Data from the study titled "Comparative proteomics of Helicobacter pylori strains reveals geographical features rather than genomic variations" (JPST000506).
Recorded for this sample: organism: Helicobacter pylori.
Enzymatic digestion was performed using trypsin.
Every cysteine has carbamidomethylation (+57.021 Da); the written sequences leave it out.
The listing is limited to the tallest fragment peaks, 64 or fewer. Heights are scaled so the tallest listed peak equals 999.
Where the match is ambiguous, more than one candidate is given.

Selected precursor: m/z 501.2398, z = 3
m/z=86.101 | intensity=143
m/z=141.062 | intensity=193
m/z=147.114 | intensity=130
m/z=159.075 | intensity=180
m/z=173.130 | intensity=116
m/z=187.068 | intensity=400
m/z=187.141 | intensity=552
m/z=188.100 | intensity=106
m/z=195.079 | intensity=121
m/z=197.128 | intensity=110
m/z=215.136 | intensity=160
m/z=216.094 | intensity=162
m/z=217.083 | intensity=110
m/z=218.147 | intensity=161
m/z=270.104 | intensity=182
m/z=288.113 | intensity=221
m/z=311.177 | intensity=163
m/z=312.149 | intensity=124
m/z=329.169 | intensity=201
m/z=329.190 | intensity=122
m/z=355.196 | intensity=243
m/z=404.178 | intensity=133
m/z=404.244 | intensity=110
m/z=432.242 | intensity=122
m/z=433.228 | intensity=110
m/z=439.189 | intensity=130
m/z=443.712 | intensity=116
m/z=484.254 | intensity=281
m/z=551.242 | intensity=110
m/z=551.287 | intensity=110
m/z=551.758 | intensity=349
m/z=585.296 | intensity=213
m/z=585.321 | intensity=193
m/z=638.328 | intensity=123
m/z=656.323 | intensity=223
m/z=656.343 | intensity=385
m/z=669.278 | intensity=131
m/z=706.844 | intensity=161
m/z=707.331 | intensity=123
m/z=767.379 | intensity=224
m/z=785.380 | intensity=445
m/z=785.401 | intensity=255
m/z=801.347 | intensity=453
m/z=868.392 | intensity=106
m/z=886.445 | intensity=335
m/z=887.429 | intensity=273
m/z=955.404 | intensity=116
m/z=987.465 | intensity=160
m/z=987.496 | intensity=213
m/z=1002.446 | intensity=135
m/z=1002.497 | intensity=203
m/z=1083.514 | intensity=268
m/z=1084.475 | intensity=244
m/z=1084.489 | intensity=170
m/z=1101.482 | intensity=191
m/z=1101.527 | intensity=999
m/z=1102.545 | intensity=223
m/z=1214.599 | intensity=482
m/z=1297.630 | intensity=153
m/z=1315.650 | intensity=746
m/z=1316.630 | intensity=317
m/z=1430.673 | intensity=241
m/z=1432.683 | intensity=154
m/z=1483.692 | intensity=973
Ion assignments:
m/z 147.114: y1 +K
m/z 218.147: y2 +A
m/z 484.254: y4 +HE
m/z 585.296: y5 +T
m/z 656.343: y6 +A
m/z 785.380: y7 +E
m/z 443.712: y8^2+ +T
m/z 987.465: y9 +T
m/z 1101.527: y10 +N
m/z 1214.599: y11 +I
m/z 1315.650: y12 +T
m/z 1430.673: y13 +D
m/z 187.068: b2 +AD
m/z 638.328: y6-18
m/z 767.379: y7-18
m/z 1083.514: y10-18
m/z 1084.489: y10-17
m/z 1297.630: y12-18
m/z 706.844: y13-18^2+
m/z 707.331: y13-17^2+
m/z 270.104: b3-18
m/z 159.075: a2
m/z 217.083: DT internal
Candidates: {"ADTINTTEATHEAK": "99%"}
PTMs: none
Monoisotopic mass: 1500.7056 Da
Neutral mass: 1500.698 Da